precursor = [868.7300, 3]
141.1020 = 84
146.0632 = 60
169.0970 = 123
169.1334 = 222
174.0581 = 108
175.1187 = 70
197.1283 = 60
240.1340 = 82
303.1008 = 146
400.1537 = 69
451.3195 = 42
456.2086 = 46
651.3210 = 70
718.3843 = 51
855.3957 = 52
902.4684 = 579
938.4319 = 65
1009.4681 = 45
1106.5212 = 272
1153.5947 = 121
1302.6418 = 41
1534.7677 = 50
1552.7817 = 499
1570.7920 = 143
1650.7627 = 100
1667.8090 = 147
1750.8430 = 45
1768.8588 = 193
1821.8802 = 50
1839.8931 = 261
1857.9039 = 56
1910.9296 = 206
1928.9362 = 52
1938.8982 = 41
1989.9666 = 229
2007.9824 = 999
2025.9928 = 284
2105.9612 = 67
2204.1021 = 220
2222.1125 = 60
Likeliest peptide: [Acetyl]-MEPVPAATDGGERPAT[Phospho]PSGLSASQR (98%)
Chemical formula: C104H171N32O42PS | Monoisotopic mass: 2603.1687 Da | Intensity explained: 74% | Backbone bonds with an ion: 8 of 24 | Residues the ladder does not order: P5-D9, G10-T16, P17-S18, G19-Q24
Fragment ions: 141.1020 -> int. PA-CO; 146.0632 -> a(1); 169.0970 -> int. PA; 169.1334 -> int. PV-CO; 174.0581 -> b(1); 175.1187 -> y(1); 197.1283 -> int. PV; 240.1340 -> int. PAA; 303.1008 -> b(2); 400.1537 -> b(3); 456.2086 -> int. PAATD; 718.3843 -> y(7); 902.4684 -> y(9); 1153.5947 -> y(12)-H3PO4; 1552.7817 -> y(16)-H3PO4; 1650.7627 -> y(16); 1667.8090 -> y(17)-H3PO4; 1768.8588 -> y(18)-H3PO4; 1839.8931 -> y(19)-H3PO4; 1910.9296 -> y(20)-H3PO4; 2007.9824 -> y(21)-H3PO4; 2105.9612 -> y(21); 2204.1021 -> y(23)-H3PO4

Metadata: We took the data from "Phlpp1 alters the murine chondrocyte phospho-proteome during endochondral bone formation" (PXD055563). Sampled organism(s): Mus musculus. Conditions of this sample: material: chondrocytes; extract: phosphopeptide enriched (Fe-NTA); fraction: 12. Protein cleavage by trypsin. These spectra were measured on Orbitrap Fusion Lumos.